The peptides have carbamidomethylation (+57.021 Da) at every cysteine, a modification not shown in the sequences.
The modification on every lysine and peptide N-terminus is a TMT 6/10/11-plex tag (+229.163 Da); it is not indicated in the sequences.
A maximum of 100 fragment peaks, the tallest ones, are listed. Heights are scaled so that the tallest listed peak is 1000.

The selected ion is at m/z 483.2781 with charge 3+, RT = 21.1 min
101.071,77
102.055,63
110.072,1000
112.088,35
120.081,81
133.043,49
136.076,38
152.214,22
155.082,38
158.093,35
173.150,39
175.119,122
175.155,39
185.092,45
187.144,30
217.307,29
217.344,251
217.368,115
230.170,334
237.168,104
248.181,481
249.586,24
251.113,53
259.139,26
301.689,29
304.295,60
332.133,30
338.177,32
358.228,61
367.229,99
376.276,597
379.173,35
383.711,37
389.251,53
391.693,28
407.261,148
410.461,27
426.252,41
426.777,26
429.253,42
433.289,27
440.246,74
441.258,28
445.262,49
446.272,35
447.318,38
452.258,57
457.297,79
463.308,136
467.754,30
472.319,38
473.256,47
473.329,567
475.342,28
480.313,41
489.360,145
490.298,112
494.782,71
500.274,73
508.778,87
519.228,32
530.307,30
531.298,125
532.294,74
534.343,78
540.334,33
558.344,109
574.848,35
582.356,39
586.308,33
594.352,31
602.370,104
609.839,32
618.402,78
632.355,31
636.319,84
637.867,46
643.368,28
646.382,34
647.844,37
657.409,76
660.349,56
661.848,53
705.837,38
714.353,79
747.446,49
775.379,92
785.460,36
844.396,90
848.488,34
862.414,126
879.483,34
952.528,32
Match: QSSQDSLPK
Assignment confidence: 99%
Close rivals: none found
Chemical formula: C56[13C]8H108N14[15N]2O21
Error: +2.8 ppm
Explained intensity: 28%
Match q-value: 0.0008
Species: Rattus norvegicus
Precursor neutral mass: 1446.812 Da
Order not shown by the fragments: none
Fragment annotation:
| m/z | ion |
|---|---|
| 101.071 | immonium Q |
| 230.170 | tag ion |
| 237.168 | y2^2+ |
| 358.228 | b1 |
| 376.276 | y1 |
| 445.262 | b2 |
| 473.329 | y2 |
| 532.294 | b3 |
| 632.355 | a4 |
| 660.349 | b4 |
| 775.379 | b5 |
| 844.396 | b6-H2O |
| 862.414 | b6 |

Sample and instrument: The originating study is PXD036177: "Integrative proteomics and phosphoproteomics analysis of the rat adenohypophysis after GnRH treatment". Organism: Rattus norvegicus. Sample conditions: material: adenohypophysis; multiplexed conditions: negative control and GnRH (gonadorelin) treated. Proteins were digested with trypsin. Fragmentation was carried out by HCD, with Q Exactive HF as the instrument.